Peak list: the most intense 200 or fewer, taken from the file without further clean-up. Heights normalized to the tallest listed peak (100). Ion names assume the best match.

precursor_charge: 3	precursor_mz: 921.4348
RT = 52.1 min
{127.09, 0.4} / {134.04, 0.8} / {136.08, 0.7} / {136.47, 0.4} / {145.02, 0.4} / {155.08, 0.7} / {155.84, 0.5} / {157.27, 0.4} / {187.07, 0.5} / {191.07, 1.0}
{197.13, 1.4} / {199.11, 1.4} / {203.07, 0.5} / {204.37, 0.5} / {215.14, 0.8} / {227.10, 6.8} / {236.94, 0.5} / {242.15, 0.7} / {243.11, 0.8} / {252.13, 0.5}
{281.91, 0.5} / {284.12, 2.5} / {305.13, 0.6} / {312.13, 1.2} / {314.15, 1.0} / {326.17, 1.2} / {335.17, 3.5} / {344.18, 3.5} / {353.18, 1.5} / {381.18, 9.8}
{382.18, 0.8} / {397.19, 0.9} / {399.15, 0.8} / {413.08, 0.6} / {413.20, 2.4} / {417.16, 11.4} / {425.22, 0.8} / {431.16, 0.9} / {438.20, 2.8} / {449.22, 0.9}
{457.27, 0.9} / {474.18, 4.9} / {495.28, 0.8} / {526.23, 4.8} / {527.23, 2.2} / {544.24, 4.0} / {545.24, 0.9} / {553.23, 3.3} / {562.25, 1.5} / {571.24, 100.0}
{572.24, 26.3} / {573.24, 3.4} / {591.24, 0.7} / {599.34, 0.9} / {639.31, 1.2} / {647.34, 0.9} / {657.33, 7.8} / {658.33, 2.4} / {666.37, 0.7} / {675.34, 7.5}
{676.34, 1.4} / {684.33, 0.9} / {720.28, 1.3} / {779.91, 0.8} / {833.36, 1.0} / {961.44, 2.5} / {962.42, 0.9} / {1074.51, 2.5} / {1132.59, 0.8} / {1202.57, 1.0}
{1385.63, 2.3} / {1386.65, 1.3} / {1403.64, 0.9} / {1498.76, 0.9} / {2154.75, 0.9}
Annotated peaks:
134.04: y1
191.07: y2
417.16: y4
474.18: y5
571.24: y6
215.14: b2
344.18: b3
457.27: b4
675.34: b6
399.15: y4-H2O
553.23: y6-H2O
197.13: b2-H2O
326.17: b3-H2O
657.33: b6-H2O
647.34: a6
127.09: internal PG-CO
155.08: internal PG
187.07: internal EG
199.11: internal PE-CO
203.07: internal SD
227.10: internal PE
242.15: internal LQ
243.11: internal QN
252.13: internal PGP
284.12: internal GPE
381.18: internal PGPE
431.16: internal MPSD
438.20: internal PGPEG
720.28: internal PSDQYE
136.08: imm Y
382.18: internal PGPE iso1
572.24: y6 iso1
573.24: y6 iso2
658.33: b6-H2O iso1
676.34: b6 iso1
Candidate: ITELSMPSDQYELQLQNSIPGPEGD at M+1
Reliability: fairly high, 85%
Mods: none
Matched intensity: 81%
Protein: Nuclear pore membrane glycoprotein 210 (NUP210, Q8TEM1)
Protein positions: 271-295
Organism: Homo sapiens
Precursor neutral mass: 2761.283 Da (M+1 peak)

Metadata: This sample is of Homo sapiens origin. Fragmentation method: HCD.